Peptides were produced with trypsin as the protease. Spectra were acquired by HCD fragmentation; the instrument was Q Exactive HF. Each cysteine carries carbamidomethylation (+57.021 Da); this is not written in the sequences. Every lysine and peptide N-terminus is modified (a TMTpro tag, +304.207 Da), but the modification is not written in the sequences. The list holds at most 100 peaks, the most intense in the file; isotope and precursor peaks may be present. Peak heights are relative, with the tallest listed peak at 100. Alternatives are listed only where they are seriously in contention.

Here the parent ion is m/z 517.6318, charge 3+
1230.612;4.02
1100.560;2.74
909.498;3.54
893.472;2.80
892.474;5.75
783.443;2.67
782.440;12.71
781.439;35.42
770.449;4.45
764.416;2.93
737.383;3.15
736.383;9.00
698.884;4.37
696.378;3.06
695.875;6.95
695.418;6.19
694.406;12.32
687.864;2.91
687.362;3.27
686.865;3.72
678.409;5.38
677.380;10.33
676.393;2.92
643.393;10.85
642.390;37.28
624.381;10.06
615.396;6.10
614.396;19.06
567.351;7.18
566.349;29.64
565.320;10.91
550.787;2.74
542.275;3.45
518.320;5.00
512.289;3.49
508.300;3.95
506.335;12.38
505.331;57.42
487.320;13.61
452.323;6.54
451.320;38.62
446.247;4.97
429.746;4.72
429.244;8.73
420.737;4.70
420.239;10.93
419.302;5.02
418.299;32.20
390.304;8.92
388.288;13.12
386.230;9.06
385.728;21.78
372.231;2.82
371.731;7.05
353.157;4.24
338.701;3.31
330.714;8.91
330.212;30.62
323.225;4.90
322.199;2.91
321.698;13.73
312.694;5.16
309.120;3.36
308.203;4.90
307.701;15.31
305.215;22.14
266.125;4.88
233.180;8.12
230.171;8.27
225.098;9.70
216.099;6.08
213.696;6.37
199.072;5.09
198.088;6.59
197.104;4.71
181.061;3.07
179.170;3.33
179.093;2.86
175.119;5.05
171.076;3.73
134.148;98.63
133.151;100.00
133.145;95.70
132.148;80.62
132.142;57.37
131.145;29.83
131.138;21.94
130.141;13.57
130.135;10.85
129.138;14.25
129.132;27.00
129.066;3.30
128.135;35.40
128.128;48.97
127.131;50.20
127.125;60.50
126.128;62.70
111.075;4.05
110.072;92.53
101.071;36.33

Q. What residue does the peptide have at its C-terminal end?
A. Lysine, written K.

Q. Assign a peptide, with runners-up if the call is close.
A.
* ISHQSQDK (99%)

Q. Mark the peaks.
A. {"451.320": "y1", "566.349": "y2", "694.406": "y3", "781.439": "y4", "909.498": "y5", "418.299": "b1", "505.331": "b2", "642.390": "b3", "321.698": "b3++", "770.449": "b4", "385.728": "b4++", "429.244": "b5++", "1100.560": "b7", "550.787": "b7++", "676.393": "y3-H2O", "677.380": "y3-NH3", "338.701": "y3-H2O++", "764.416": "y4-NH3", "892.474": "y5-NH3", "446.247": "y5-H2O++", "487.320": "b2-H2O", "624.381": "b3-H2O", "312.694": "b3-H2O++", "420.239": "b5-H2O++", "542.275": "b7-NH3++", "390.304": "a1", "614.396": "a3", "197.104": "internal SH-CO", "198.088": "internal QS-H2O", "216.099": "internal QS", "225.098": "internal SH", "266.125": "internal HQ", "353.157": "internal SHQ", "101.071": "imm Q", "110.072": "imm H", "305.215": "intact tag", "126.128": "tag reporter", "127.125": "tag reporter", "127.131": "tag reporter", "128.128": "tag reporter", "128.135": "tag reporter", "129.132": "tag reporter", "129.138": "tag reporter", "130.135": "tag reporter", "130.141": "tag reporter", "131.138": "tag reporter", "131.145": "tag reporter", "132.142": "tag reporter", "132.148": "tag reporter", "133.145": "tag reporter", "133.151": "tag reporter", "134.148": "tag reporter", "111.075": "imm H 13C", "322.199": "b3++ 13C", "386.230": "b4++ 13C", "419.302": "b1 13C", "420.737": "b5-H2O++ 13C", "429.746": "b5++ 13C", "452.323": "y1 13C", "506.335": "b2 13C", "567.351": "y2 13C", "615.396": "a3 13C", "643.393": "b3 13C", "782.440": "y4 13C", "783.443": "y4 13C2", "893.472": "y5-NH3 13C"}

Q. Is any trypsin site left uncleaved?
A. Count: 0.